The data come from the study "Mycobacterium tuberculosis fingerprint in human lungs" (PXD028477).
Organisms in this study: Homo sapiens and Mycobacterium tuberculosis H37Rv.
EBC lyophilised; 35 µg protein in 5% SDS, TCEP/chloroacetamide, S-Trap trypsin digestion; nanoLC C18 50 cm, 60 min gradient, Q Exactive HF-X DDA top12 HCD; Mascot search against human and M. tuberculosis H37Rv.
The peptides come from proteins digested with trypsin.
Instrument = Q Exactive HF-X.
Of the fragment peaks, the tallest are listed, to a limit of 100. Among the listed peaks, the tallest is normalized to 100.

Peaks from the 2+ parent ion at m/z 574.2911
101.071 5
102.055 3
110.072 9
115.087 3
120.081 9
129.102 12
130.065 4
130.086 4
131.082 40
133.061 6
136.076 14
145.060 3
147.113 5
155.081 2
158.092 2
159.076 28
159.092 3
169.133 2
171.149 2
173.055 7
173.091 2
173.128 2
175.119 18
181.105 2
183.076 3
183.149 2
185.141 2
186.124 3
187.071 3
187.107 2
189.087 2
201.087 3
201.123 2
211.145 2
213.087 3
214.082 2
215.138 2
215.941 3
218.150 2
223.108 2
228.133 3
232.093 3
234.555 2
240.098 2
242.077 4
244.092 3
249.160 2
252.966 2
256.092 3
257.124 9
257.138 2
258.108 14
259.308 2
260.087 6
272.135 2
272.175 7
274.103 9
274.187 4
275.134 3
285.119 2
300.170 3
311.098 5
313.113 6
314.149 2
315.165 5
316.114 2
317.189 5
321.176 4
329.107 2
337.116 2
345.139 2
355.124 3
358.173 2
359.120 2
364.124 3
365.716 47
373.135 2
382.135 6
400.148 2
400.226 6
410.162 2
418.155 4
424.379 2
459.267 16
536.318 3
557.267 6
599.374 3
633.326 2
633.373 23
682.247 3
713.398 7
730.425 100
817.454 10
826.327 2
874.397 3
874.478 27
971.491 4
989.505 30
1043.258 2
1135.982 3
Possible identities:
- SADGSPPYVVR 0.99
Calculated mass: 1146.5669 Da
Error: +0.6 ppm
Backbone bonds with an ion: 8 of 10
Protein match: Uncharacterized protein Rv2302 (Rv2302, P9WLD5)
Ion assignments: 131.082 -> a2, 136.076 -> imm(Y), 145.060 -> internal GS, 158.092 -> y1-17, 159.076 -> b2, 173.055 -> internal DG, 175.119 -> y1, 187.071 -> internal AD, 242.077 -> internal DGS-18, 244.092 -> internal ADG, 256.092 -> b3-18, 260.087 -> internal DGS, 274.103 -> b3, 274.187 -> y2, 313.113 -> b4-18, 317.189 -> y5^2, 358.173 -> internal PPY, 365.716 -> y6^2, 400.148 -> b5-18, 400.226 -> y7-18^2, 418.155 -> b5, 536.318 -> y4, 633.373 -> y5, 713.398 -> y6-17, 730.425 -> y6, 817.454 -> y7, 874.397 -> b9, 874.478 -> y8, 971.491 -> y9-18, 989.505 -> y9